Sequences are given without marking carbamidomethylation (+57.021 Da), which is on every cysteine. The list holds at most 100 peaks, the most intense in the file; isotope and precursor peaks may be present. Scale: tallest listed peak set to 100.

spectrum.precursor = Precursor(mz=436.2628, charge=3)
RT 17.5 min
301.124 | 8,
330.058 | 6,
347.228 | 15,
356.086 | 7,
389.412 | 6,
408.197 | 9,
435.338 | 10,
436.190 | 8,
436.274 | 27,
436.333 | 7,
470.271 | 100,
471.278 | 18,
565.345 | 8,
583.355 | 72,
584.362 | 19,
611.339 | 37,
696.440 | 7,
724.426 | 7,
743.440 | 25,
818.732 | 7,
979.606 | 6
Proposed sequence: RVVDLITYISK, 0.90
PTMs: none
Molecular formula: C60H103N15O17
Calculated monoisotopic mass: 1305.7656 Da
Explained intensity: 69%
Backbone bonds with an ion: 4 of 10
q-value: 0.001
Precursor neutral mass: 1305.767 Da
Order taken from the database: R1-D4, T7-Y8, I9-K11
Labelled peaks:
* 347.228 = y(3)
* 611.339 = y(5)
* 724.426 = y(6)
* 470.271 = b(4)
* 583.355 = b(5)
* 696.440 = b(6)
* 565.345 = b(5)-H2O
* 471.278 = b(4) iso1
* 584.362 = b(5) iso1

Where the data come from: Proteolysis: trypsin. The fragmentation method was HCD, and the measurements were made on Q Exactive.